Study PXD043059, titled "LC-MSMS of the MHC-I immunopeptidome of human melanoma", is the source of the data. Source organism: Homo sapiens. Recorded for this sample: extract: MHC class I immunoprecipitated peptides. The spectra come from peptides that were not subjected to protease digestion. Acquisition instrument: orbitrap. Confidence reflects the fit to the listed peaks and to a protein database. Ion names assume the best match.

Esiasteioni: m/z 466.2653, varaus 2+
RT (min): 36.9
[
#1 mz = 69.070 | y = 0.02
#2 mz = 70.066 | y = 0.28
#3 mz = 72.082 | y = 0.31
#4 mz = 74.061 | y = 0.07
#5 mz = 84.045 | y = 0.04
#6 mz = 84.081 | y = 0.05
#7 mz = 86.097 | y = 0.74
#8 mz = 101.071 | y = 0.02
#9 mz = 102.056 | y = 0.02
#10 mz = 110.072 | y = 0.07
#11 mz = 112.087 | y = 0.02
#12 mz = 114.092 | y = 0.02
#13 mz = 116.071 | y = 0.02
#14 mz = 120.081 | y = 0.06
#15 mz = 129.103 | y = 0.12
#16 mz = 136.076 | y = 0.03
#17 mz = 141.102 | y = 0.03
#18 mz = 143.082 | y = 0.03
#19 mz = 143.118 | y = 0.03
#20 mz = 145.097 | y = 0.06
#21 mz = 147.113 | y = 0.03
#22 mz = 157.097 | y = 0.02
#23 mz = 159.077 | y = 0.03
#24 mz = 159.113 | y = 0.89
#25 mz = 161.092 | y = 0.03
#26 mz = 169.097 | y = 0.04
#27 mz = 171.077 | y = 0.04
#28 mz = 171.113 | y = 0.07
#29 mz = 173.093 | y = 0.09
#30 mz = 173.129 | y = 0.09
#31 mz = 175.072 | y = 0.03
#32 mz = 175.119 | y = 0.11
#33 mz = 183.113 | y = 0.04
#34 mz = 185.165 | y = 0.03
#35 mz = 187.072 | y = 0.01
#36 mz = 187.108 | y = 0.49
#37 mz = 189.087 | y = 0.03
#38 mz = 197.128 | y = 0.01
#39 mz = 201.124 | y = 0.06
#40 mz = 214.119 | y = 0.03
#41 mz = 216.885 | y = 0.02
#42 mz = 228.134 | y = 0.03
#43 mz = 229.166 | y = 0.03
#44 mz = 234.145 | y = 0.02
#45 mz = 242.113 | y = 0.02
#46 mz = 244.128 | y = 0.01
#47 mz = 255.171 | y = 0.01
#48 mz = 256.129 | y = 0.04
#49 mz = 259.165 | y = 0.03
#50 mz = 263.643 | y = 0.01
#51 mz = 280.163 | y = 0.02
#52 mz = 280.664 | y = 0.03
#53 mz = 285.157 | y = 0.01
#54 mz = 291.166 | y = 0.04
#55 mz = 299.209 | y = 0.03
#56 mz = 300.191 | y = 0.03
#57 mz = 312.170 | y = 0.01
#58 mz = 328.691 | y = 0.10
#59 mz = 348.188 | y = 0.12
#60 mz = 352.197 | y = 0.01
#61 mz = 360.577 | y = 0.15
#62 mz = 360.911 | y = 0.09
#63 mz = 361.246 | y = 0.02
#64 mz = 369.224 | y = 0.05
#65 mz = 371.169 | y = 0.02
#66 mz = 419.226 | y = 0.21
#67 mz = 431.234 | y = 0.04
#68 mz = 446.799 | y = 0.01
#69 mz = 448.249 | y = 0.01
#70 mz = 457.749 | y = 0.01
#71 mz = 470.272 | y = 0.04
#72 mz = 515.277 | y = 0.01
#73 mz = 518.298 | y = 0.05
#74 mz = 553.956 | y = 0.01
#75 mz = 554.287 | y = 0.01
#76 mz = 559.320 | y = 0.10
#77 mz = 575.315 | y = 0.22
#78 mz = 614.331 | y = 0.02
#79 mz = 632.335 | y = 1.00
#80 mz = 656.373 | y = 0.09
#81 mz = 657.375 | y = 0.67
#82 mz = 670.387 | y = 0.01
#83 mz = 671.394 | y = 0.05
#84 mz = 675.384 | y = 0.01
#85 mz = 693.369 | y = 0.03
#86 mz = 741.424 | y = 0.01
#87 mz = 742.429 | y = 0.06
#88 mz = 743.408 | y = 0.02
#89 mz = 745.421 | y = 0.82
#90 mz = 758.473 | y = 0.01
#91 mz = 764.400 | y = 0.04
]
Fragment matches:
- y1 +K, 147.113
- y2 +S, 234.145
- y3 +G, 291.166
- y4 +G, 348.188
- y5 +A, 419.226
- y6 +V, 518.298
- y7 +G, 575.315
- y8 +G, 632.335
- y9 +I, 745.421
- b2 +SV, 187.108
- b3 +I, 300.191
- y1-H2O, 129.103
- y8-H2O, 614.331
- b2-H2O, 169.097
- a2, 159.113
- p-NH3^2, 457.749
- IG-CO internal, 143.118
- GV internal, 157.097
- IG internal, 171.113
- GGV internal, 214.119
- IGG internal, 228.134
- GGVA internal, 285.157
- immonium V, 72.082
- immonium K-NH3, 84.081
- immonium L/I, 86.097
Match: SVIGGVAGGSK
Confidence: near certain
Alternative assignments: none
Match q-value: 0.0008
Protein: Puromycin-sensitive aminopeptidase (NPEPPS, P55786)
Residues: 811-821